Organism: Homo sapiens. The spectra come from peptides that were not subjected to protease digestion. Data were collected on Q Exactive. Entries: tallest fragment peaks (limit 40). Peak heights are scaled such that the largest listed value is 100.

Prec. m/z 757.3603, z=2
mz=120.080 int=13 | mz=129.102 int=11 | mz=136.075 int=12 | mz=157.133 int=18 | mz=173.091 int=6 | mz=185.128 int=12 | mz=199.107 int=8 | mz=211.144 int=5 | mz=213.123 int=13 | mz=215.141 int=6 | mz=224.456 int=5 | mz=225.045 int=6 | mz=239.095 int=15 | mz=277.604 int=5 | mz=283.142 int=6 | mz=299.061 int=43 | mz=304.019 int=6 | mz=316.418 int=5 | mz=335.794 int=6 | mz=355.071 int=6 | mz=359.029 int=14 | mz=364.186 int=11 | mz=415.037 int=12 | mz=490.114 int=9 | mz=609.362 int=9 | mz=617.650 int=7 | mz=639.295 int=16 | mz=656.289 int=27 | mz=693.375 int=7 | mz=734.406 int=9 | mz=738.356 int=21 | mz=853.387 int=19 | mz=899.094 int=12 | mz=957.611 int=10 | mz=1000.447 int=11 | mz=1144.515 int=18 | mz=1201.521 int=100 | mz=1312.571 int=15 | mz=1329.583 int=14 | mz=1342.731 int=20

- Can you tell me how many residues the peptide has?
  It has 14 residues.

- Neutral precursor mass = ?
  1512.706 Da, i.e. (m/z − 1.00728) × 2.

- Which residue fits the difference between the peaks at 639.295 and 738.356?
  The difference is 99.061, which corresponds to valine (V), residue mass 99.068.

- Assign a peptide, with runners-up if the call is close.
  ALQGGSFDVADRMF (99%)

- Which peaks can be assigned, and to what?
  120.080 Imm-F
157.133 a2
185.128 b2
639.295 y5
656.289 y12-18^2
738.356 y6
853.387 y7
1000.447 y8
1144.515 y10
1201.521 y11
1312.571 y12-17
1329.583 y12

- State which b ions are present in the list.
  b2.

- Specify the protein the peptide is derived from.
  WD repeat- and FYVE domain-containing protein 4 (WDFY4, Q6ZS81), residues 2657 to 2670.

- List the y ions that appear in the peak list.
  y5, y6, y7, y8, y10, y11 and y12.